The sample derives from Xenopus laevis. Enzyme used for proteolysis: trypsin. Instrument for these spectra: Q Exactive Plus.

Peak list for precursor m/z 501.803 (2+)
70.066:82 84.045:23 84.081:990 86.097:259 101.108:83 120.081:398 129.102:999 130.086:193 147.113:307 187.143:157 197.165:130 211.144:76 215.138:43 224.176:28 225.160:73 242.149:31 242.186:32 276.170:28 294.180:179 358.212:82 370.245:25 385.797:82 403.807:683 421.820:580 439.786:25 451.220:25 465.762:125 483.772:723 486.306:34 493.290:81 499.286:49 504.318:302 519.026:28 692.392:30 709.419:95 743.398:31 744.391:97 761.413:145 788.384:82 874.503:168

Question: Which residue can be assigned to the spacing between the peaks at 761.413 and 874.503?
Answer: It works out to 113.090, which fits leucine or isoleucine (L/I) (residue mass 113.084).

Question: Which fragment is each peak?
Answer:
  70.066 imm. P
  84.045 imm. E-H2O
  84.081 imm. K-NH3
  86.097 imm. L/I
  101.108 a1
  120.081 imm. F
  129.102 y1-H2O
  130.086 y1-NH3
  147.113 y1
  224.176 b2-H2O
  225.160 b2-NH3
  242.186 b2
  276.170 y2-H2O
  294.180 y2
  358.212 PLF internal
  370.245 b3
  486.306 y4-H2O
  493.290 precursor-NH3 2+
  499.286 b4
  504.318 y4
  692.392 b6-NH3
  709.419 b6
  744.391 y6-NH3
  761.413 y6
  874.503 y7

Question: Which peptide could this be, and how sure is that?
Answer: KIQEPLFK - very high

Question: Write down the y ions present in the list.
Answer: y1, y2, y4, y6 and y7.

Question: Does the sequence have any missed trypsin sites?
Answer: 1 skipped, after K1.

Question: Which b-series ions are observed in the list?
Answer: b2, b3, b4 and b6.

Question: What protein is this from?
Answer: Serine/threonine protein phosphatase 2A regulatory subunit (LOC108715166, A0A1L8GCZ1), residues 351 to 358 (shared; other genes: 7).